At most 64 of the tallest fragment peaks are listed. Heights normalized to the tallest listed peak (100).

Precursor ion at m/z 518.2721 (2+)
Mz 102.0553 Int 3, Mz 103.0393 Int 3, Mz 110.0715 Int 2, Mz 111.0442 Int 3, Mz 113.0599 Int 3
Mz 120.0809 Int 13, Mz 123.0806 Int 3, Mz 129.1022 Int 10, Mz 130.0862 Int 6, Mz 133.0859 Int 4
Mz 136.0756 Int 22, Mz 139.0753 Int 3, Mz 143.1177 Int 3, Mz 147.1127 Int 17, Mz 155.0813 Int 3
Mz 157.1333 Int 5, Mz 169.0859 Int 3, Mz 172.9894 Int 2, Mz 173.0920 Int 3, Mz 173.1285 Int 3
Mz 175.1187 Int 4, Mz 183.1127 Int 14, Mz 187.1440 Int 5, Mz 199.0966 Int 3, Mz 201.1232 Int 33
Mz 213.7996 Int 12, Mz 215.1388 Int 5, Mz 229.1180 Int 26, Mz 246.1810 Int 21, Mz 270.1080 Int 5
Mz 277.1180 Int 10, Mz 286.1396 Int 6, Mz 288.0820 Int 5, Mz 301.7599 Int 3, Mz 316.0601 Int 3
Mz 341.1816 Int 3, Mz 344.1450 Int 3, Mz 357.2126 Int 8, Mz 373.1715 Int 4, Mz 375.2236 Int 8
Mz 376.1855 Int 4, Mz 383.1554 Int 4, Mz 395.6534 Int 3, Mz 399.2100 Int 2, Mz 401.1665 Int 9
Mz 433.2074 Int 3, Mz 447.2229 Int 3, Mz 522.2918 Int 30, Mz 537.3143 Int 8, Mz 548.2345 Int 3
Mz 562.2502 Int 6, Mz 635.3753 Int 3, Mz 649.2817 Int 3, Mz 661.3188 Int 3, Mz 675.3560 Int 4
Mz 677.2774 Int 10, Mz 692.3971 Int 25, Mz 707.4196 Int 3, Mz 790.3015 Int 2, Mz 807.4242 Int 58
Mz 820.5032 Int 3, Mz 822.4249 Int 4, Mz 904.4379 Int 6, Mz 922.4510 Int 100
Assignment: IDDGIFEVK
Est. probability: 0.99
Also possible: nothing close
Theoretical neutral mass: 1034.5284 Da; Matched intensity: 71%; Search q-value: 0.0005; Specificity: one end was not made by the enzyme
Ions assigned: 102.0553 -> imm E | 120.0809 -> imm F | 129.1022 -> y1-H2O | 130.0862 -> y1-NH3 | 147.1127 -> y1 | 201.1232 -> a2 | 229.1180 -> b2 | 246.1810 -> y2 | 277.1180 -> int(FE) | 286.1396 -> int(DGI) | 288.0820 -> int(DDG) | 344.1450 -> b3 | 357.2126 -> y3-H2O | 373.1715 -> a4 | 375.2236 -> y3 | 376.1855 -> int(FEV) | 383.1554 -> b4-H2O | 401.1665 -> b4 | 433.2074 -> int(DGIF) | 447.2229 -> int(GIFE) | 522.2918 -> y4 | 635.3753 -> y5 | 661.3188 -> b6 | 692.3971 -> y6 | 807.4242 -> y7 | 904.4379 -> y8-H2O | 922.4510 -> y8

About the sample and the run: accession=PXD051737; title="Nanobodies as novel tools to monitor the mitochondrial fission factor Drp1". The sample was obtained from Homo sapiens. Sample details: strain: U2OS; material: cell lysate pull-down (bound fraction); extract: nanotrap immunoprecipitation. The protease here was trypsin. What were the spectra measured on? Q Exactive HF. The peak lists were processed by MaxQuant, which moves fragments of known charge to their 1+ m/z.